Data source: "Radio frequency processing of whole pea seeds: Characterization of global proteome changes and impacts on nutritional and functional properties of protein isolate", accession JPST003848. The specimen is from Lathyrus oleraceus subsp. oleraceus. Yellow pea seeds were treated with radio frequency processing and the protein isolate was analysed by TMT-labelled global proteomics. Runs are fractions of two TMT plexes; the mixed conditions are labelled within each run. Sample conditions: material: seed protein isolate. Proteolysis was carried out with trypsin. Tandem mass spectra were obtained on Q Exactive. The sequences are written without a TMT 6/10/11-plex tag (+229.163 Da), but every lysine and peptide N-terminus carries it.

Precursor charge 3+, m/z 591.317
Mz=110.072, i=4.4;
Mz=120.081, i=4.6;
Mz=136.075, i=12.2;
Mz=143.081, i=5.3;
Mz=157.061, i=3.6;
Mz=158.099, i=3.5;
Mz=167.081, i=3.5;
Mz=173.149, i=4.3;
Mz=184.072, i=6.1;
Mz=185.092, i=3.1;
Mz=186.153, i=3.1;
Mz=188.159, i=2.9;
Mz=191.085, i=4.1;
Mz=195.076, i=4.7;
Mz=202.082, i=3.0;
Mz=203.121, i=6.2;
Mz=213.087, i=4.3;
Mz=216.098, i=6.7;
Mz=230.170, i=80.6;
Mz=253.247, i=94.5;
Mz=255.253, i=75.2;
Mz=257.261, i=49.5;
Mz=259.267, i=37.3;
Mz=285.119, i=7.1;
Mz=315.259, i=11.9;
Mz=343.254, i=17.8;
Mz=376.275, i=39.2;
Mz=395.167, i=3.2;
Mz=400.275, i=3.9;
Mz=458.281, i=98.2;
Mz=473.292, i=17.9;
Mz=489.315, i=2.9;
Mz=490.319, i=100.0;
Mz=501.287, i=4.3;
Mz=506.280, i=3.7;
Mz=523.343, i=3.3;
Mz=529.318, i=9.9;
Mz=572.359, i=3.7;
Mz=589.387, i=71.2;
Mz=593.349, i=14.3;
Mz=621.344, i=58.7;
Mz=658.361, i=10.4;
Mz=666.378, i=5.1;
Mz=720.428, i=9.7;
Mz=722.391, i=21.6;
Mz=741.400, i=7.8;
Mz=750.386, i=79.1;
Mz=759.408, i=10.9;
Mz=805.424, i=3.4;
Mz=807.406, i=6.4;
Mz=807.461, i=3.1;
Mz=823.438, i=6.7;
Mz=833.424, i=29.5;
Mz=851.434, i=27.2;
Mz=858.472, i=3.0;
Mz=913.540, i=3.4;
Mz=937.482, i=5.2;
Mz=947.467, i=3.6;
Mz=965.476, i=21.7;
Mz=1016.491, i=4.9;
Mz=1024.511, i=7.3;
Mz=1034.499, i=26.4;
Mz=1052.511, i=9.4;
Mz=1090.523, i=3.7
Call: IDYETNSMVNK - very high, 99%
Modifications: only the fixed ones
Theoretical neutral mass: 1770.9228 Da
Intensity explained: 66%
Backbone bonds with an ion: 10 of 10
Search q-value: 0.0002
Source protein: Albumin-2 (P08688)
Protein positions: 144-154
Species: Pisum sativum
Labelled peaks:
376.275 → y(1)
490.319 → y(2)
589.387 → y(3)
720.428 → y(4)
807.461 → y(5)
343.254 → b(1)
458.281 → b(2)
621.344 → b(3)
750.386 → b(4)
851.434 → b(5)
965.476 → b(6)
1052.511 → b(7)
473.292 → y(2)-17
572.359 → y(3)-17
833.424 → b(5)-18
947.467 → b(6)-18
1034.499 → b(7)-18
315.259 → a(1)
593.349 → a(3)
722.391 → a(4)
823.438 → a(5)
937.482 → a(6)
1024.511 → a(7)
184.072 → NS-18 internal
202.082 → NS internal
216.098 → TN internal
136.075 → imm Y
230.170 → whole tag